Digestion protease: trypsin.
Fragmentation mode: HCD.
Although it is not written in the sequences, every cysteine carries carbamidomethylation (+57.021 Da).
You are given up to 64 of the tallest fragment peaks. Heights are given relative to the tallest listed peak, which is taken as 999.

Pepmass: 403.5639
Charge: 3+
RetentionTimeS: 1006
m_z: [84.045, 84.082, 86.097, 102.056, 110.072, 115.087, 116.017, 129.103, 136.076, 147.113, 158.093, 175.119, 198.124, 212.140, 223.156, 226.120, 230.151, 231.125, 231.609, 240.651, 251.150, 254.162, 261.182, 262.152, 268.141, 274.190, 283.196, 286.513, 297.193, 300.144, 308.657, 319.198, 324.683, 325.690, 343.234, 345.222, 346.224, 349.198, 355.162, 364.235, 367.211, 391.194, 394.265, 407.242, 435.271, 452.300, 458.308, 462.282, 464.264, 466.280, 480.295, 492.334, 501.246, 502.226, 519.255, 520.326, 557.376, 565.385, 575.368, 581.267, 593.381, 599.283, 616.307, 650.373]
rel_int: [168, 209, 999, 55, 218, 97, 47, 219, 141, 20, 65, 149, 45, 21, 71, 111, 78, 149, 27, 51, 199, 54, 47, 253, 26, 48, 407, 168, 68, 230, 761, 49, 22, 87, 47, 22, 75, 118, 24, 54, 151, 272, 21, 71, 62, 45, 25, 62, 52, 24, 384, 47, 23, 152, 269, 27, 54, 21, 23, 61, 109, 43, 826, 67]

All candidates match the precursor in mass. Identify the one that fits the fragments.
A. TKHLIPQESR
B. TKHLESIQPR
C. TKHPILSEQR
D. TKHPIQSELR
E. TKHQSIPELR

Candidate A. Matched b and y ion counts: 12 for A, 5 for B, 5 for C, 4 for D and 3 for E.

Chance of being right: 99%
Identified fragments:
84.045	imm(E-H2O)
84.082	imm(K-NH3)
86.097	imm(L/I)
102.056	imm(E)
110.072	imm(H)
158.093	y1-NH3
175.119	y1
198.124	int(PQ-CO)
212.140	b2-H2O
223.156	int(HL-CO)
226.120	int(PQ)
230.151	b2
240.651	b4++
251.150	int(HL)
262.152	y2
297.193	b5++
300.144	y5-NH3++
308.657	y5++
349.198	b3-H2O
355.162	int(PQE)
364.235	int(HLI)
367.211	b3
391.194	y3
452.300	a4
462.282	b4-H2O
480.295	b4
492.334	int(KHLI)
501.246	y4-H2O
502.226	y4-NH3
519.255	y4
565.385	a5
575.368	b5-H2O
593.381	b5
599.283	y5-NH3
616.307	y5